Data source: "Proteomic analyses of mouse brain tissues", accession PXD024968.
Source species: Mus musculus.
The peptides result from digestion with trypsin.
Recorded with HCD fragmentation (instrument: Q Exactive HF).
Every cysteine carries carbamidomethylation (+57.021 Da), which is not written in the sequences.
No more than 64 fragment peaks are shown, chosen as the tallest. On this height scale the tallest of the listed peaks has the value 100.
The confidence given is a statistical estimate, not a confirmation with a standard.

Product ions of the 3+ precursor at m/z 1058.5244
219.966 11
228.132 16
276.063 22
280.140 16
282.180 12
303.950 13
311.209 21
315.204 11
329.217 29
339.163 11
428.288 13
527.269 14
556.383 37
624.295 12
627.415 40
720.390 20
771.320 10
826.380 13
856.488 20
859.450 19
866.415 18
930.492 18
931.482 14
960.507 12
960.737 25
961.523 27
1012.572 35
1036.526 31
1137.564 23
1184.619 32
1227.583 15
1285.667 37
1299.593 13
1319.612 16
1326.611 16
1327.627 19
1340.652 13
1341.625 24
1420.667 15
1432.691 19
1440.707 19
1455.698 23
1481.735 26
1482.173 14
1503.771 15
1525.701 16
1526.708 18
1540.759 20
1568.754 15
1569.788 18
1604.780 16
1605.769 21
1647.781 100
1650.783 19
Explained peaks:
556.383 y(5)
627.415 y(6)
856.488 y(8)
1012.572 y(10)
1184.619 y(12)
1285.667 y(13)
1432.691 y(14)
1503.771 y(15)
1604.780 y(16)
859.450 y(17)^2
329.217 b(3)
428.288 b(4)
720.390 b(6)
961.523 b(8)
1455.698 b(12)
1568.754 b(13)
1299.593 y(24)-H2O^2
311.209 b(3)-H2O
1440.707 b(27)-H2O^2
282.180 int. PAL
Peptide: SKIVEYLQSYDEITAM[Oxidation]TGDGVNDAPALKK at M+1 (confidence 0.60); SKIVEYLQ[Deamidated]SYDEITAM[Oxidation]TGDGVNDAPALKK (confidence 0.15)
Observed mass: 3172.551 Da (M+1 peak)